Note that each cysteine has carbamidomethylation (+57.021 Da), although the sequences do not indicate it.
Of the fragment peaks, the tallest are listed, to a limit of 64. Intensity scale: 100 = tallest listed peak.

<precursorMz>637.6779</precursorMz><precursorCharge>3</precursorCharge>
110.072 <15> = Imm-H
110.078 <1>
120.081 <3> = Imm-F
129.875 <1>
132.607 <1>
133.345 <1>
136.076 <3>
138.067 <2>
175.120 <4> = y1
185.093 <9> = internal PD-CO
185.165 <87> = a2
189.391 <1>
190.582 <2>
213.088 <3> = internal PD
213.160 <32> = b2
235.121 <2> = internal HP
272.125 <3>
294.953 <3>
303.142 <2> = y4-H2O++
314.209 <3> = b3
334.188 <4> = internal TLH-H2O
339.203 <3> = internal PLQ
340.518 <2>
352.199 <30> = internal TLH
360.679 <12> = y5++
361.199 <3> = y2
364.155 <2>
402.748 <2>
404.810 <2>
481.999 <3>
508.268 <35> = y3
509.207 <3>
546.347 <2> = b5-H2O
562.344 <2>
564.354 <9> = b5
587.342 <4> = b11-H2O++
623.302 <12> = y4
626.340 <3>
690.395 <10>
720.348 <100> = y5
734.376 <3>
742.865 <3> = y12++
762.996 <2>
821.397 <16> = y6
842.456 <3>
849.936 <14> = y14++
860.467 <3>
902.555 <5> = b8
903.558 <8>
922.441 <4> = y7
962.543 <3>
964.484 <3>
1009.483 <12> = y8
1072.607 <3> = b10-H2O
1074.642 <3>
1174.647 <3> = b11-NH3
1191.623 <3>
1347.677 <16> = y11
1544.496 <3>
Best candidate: IVTLHPLQSTTPDFWR
Reliability: 99%
Calculated monoisotopic mass: 1910.0050 Da; Precursor mass error: +3.6 ppm; Matched intensity: 85%; Species: Homo sapiens; Measured neutral mass: 1910.012 Da

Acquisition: Taxon: Homo sapiens. Fragmentation | HCD.